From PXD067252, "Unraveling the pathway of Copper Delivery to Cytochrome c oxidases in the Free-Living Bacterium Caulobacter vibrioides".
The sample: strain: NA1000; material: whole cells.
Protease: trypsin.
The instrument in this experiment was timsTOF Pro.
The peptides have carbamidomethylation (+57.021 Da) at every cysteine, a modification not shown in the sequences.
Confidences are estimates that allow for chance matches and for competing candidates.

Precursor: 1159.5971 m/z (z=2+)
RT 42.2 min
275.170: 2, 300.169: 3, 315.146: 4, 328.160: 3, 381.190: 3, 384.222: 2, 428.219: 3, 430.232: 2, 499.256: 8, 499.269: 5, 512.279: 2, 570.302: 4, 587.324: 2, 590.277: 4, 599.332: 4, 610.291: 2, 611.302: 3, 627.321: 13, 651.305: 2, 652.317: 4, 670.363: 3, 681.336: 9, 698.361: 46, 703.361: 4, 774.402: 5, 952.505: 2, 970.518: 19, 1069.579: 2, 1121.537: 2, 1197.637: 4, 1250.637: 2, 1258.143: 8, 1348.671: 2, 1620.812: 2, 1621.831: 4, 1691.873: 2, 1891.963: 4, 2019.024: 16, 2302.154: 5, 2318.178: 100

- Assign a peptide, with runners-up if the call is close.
  LWQAQAPYYQVPVALADEAGK
P(correct): 0.99
Close rivals: none close

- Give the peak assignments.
  275.170  y3
590.277  y6
703.361  y7
774.402  y8
970.518  y10
1069.579  y11
1197.637  y12
599.332  y12++
1620.812  y15
1691.873  y16
2019.024  y19
300.169  b2
499.269  b4
627.321  b5
698.361  b6
1121.537  b9
1348.671  b11
952.505  y10-H2O
610.291  b5-NH3
681.336  b6-NH3
670.363  a6
2318.178  precursor
315.146  int(WQ)
328.160  int(QAQ)

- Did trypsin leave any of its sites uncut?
  Zero missed sites.

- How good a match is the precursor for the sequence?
  Against the calculated m/z of 1159.5944, the error is +2.3 ppm.

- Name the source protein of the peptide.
  Aminoacyl peptidase (CCNA_02753, A0A0H3C9W9), residues 488 to 508.